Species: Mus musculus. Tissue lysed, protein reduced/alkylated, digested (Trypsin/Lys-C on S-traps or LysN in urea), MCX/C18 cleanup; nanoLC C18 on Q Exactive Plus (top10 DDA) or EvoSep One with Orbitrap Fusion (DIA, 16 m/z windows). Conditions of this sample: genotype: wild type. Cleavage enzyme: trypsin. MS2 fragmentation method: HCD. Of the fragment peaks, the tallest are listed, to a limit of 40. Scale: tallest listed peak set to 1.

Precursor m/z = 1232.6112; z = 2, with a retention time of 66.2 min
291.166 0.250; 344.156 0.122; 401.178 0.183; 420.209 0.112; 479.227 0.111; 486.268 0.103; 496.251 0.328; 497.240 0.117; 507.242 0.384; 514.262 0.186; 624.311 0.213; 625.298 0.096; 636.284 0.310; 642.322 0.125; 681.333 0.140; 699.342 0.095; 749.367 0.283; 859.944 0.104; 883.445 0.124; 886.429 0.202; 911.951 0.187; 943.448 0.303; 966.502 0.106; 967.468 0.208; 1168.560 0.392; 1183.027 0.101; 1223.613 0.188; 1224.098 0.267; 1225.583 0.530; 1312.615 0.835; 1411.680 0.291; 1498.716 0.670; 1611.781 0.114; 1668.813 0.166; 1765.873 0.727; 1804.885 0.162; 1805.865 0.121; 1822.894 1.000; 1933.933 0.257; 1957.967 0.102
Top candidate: GGQTGLQGPGLSVSGPQGHLESESGK, 0.99
Elemental formula: C102H166N32O39; Precursor error: +3.6 ppm; Bond coverage: 18 of 25; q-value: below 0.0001; Protein: AHNAK nucleoprotein (Ahnak, E9Q616); Location: 5403-5428; Observed mass: 2463.208 Da; Residues whose order the peaks leave open: G1-T4, G10-L11, P16-Q17, S24-K26
Interpreted peaks:
291.166: y3
344.156: b4
401.178: b5
420.209: y4
486.268: a6
496.251: b6-H2O
497.240: b6-NH3
507.242: y5
514.262: b6
624.311: b7-H2O
625.298: b7-NH3
636.284: y6
642.322: b7
681.333: b8-H2O
699.342: b8
749.367: y7
883.445: y18++
886.429: y8
911.951: y19++
943.448: y9
966.502: b11
967.468: y20-NH3++
1168.560: y11
1223.613: prec-H2O++
1224.098: prec-NH3++
1225.583: y12
1312.615: y13
1411.680: y14
1498.716: y15
1668.813: y17
1765.873: y18
1804.885: y19-H2O
1805.865: y19-NH3
1822.894: y19
1933.933: y20-NH3
1957.967: b21